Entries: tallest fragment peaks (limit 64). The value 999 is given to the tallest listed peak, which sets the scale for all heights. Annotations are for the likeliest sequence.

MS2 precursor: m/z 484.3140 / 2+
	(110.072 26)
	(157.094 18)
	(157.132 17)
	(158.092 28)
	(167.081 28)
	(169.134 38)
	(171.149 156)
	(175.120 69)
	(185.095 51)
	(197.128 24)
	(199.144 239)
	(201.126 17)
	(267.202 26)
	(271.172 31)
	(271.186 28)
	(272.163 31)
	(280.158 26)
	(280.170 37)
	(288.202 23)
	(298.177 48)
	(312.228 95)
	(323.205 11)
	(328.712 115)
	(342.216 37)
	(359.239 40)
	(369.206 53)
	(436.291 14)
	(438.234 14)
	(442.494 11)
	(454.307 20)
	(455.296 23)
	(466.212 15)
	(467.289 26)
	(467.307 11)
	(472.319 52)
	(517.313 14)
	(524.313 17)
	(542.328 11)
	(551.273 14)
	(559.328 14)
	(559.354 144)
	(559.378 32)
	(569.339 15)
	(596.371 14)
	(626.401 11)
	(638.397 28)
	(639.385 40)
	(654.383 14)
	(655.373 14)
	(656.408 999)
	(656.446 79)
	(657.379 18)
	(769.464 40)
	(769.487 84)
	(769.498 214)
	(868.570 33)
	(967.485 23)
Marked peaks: y1-NH3+ 158.092; a2+ 171.149; y1+ 175.120; b2+ 199.144; y2-NH3+ 271.172; y2+ 288.202; internal IPS 298.177; b3+ 312.228; y6++ 328.712; y3-NH3+ 342.216; y3+ 359.239; y4-NH3+ 455.296; y4+ 472.319; y5-NH3+ 542.328; y5+ 559.354; y6-H2O+ 638.397; y6-NH3+ 639.385; y6+ 656.408; y7+ 769.498; y8+ 868.570
Leading candidate: VVIPSLALR
Match probability: 90%
Calculated monoisotopic mass: 966.6226 Da | Error: -9.5 ppm | Share of listed intensity explained: 72% | Cleavages seen: 8 of 8 | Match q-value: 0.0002 | Stretches of unproven order: none

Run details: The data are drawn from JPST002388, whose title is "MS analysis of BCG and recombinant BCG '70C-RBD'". The study checks expression of a recombinant fusion protein (MPB70 C-terminal region with the SARS-CoV-2 spike receptor-binding domain) in Mycobacterium bovis BCG. Culture filtrate and cell lysate of parental BCG and recombinant BCG 70C-RBD were separated by SDS-PAGE, and bands near 40 and 60 kDa were analysed by LC-MS/MS. Experimental condition: organism: Mycobacterium bovis BCG; medium: Sauton medium; extract: SDS-PAGE gel band, in-gel trypsin digest. Protein digestion was performed with trypsin. MS instrument: TripleTOF 5600.